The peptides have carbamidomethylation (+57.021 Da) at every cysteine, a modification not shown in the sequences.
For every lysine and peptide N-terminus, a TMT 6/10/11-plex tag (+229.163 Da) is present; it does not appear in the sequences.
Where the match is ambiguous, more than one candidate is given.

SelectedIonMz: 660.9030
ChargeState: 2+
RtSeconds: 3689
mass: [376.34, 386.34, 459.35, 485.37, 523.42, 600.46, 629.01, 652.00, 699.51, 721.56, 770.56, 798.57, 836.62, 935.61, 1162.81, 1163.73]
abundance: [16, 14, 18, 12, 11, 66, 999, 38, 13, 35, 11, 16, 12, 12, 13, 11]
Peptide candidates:
1. GVVDVVM[+15.9949]K (firm, 99%)
Molecular formula: C53[13C]8H107N11[15N]2O16S | Theoretical neutral mass: 1319.7889 Da | Error: +2.0 ppm | Explained intensity: 17% | Backbone bonds with an ion: 6 of 7 | Taxon: Homo sapiens | Neutral mass: 1319.791 Da | Order not shown by the fragments: G1-V2
Peak assignments: 600.46 = b4, 652.00 = precursor-H2O++, 721.56 = y4, 798.57 = b6, 376.34 = y1, 386.34 = b2, 699.51 = b5, 485.37 = b3, 523.42 = y2

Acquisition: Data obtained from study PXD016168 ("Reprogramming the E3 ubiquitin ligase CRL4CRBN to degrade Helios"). Sample origin: Homo sapiens. Conditions of this sample: run type: fraction series; strain: Jurkat; material: cells; health: T-cell acute lymphoblastic leukemia cell line; time: 4 hours; tmt channels: vehicle (DMSO) x3, ALV1 1 µM, ALV2 1 µM; fraction: 11. Digest: trypsin. Mass spectrometer Orbitrap Fusion Lumos, fragmentation CID. Expect fragment mass errors of up to 0.5 m/z.